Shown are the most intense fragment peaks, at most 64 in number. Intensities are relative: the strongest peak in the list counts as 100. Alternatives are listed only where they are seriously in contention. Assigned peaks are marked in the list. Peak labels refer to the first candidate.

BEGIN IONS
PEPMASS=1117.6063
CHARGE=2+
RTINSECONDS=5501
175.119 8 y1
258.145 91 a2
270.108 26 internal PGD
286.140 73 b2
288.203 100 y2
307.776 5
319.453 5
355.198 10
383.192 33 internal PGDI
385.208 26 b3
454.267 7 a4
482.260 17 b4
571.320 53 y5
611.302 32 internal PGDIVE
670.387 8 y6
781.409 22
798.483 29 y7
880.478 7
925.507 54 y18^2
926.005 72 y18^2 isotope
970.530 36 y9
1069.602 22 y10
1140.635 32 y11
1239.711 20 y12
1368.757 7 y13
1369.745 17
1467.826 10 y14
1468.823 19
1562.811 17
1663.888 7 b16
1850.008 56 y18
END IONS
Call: [+57.0215]-DIVPGDIVEVAVGDKVPADIR (prob. 35%) / [+57.0215]-DIVPGDIVEVAVGDKVPADLR (prob. 35%) / D[+57.0215]IVPGDIVEVAVGDKVPADIR (prob. 5%)
Neutral mass: 2233.198 Da

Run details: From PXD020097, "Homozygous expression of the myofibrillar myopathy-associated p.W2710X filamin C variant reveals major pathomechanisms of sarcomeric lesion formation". This one is from Mus musculus. Sample details: material: soleus muscle fiber sarcoplasm, laser-microdissected; extract: tryptic digest. The proteins underwent trypsin digestion. MS used: Q Exactive.